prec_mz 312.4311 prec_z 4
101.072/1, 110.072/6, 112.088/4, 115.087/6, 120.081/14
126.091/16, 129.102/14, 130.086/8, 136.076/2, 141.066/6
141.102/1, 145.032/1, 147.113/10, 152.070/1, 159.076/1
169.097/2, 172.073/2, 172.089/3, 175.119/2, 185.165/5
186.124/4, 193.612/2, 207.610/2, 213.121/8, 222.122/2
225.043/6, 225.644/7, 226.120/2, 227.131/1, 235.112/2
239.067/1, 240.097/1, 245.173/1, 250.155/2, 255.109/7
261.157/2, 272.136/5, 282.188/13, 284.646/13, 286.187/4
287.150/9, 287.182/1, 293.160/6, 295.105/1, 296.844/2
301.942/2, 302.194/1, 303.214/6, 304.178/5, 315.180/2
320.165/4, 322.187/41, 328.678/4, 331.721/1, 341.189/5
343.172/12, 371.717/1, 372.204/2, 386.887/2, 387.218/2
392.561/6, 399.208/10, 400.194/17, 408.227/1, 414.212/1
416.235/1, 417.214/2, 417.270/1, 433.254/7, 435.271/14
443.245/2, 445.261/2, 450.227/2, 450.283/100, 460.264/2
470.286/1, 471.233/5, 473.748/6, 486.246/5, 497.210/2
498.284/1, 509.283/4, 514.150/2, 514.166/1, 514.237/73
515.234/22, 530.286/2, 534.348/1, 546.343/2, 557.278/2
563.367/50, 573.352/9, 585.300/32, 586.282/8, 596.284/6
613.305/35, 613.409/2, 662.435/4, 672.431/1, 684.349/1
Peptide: ADRAGNVIFRK
Match probability: 99%
Modified residues: none; Molecular formula: C54H91N19O15; Bonds covered: 9 of 10; Protein: Succinyl-CoA:3-ketoacid coenzyme A transferase 1, mitochondrial (Oxct1, Q9D0K2); Location: 215-225; Protein's organism: Mus musculus
Assigned peaks:
immonium R-NH3	112.088
immonium F	120.081
y1-H2O	129.102
y1-NH3	130.086
y1	147.113
a2	159.076
b3++	172.089
b4++	207.610
y3++	225.644
y4++	282.188
y2-NH3	286.187
y2	303.214
a3	315.180
y5++	331.721
b3	343.172
y10+++	392.561
int. RAGN	399.208
int. DRAG	400.194
b4	414.212
y3-NH3	433.254
y3	450.283
b5	471.233
y4-NH3	546.343
y4	563.367
y5	662.435
b7	684.349

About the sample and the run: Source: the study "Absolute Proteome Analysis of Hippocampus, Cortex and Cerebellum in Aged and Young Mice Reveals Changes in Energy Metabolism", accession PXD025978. The sample analysed here came from Mus musculus. Experimental condition: strain: C57BL/10J; extract: SDS lysate, MED FASP LysC and trypsin digest. Protease: trypsin. Acquisition details: instrument Q Exactive HF, fragmentation HCD.